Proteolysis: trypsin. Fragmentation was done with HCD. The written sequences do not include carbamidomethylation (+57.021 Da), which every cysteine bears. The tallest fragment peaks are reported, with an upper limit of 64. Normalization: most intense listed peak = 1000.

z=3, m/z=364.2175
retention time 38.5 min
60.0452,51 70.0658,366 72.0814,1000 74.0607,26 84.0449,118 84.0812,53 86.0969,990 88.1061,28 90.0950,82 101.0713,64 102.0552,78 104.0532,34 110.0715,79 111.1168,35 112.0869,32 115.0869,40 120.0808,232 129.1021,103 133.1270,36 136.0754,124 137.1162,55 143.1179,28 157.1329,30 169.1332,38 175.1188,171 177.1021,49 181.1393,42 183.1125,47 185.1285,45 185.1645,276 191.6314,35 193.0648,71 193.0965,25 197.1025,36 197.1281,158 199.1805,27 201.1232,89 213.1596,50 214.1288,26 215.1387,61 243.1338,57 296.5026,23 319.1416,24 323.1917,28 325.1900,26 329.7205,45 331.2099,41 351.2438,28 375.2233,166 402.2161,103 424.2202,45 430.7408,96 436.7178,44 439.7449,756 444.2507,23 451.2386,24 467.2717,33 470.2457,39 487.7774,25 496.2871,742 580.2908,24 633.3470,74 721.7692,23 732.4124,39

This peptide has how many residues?
It has 9 residues.

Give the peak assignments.
175.1188 is y1 | 331.2099 is y3 | 375.2233 is y6^2 | 439.7449 is y7^2 | 496.2871 is y8^2 | 213.1596 is b2 | 633.3470 is y5-NH3 | 732.4124 is y6-NH3 | 430.7408 is y7-H2O^2 | 487.7774 is y8-NH3^2 | 185.1645 is a2 | 214.1288 is internal RG | 215.1387 is internal LE-CO | 243.1338 is internal LE | 72.0814 is Imm-V | 84.0449 is Imm-E-H2O | 86.0969 is Imm-L/I | 102.0552 is Imm-E | 112.0869 is Imm-R-NH3 | 136.0754 is Imm-Y

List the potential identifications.
VLEVYRGVR [99%]

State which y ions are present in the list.
y1, y3, y6, y7 and y8.

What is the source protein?
Bystin (BYSL, Q13895), residues 181 to 189.

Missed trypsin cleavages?
The number of missed sites is 1: after R6.

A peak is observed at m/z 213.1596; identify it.
m/z 213.1596 = b2; the first 2 residues (VL), charge 1+.